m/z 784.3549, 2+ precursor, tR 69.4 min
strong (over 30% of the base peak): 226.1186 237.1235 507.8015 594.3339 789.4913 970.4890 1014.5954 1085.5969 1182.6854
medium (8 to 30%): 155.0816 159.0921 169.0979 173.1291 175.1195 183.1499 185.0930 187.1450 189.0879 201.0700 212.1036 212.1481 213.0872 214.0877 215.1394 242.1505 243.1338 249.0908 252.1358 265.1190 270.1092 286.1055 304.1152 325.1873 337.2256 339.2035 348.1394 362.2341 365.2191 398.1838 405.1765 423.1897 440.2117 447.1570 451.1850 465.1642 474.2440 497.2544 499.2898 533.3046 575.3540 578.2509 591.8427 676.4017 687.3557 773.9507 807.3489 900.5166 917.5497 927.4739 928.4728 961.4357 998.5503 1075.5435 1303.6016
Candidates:
- TSDFM(ox)PWNVFDGK(+8)	85%
Modifications: oxidation on M5 and a heavy SILAC label on K13
Monoisotopic mass: 1566.6904 Da
Matched intensity: 12%
Bonds covered: 7 of 12
Source protein: Constitutive coactivator of peroxisome proliferator-activated receptor gamma (FAM120B, Q96EK7)
Observed mass: 1566.695 Da
Order taken from the database: T1-S2, P6-W7, N8-V9, F10-D11, G12-K13
Fragment matches: immonium W at 159.09, b2 at 189.09, y2 at 212.15, b3-H2O at 286.11, b3 at 304.12, a4 at 423.19, b4 at 451.19, y4 at 474.24, y6 at 687.36, y8 at 970.49

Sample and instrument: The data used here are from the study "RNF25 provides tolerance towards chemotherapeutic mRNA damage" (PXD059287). The sample material stems from Homo sapiens. The digesting enzyme was trypsin. MS instrument: Q Exactive Plus | fragmentation: HCD.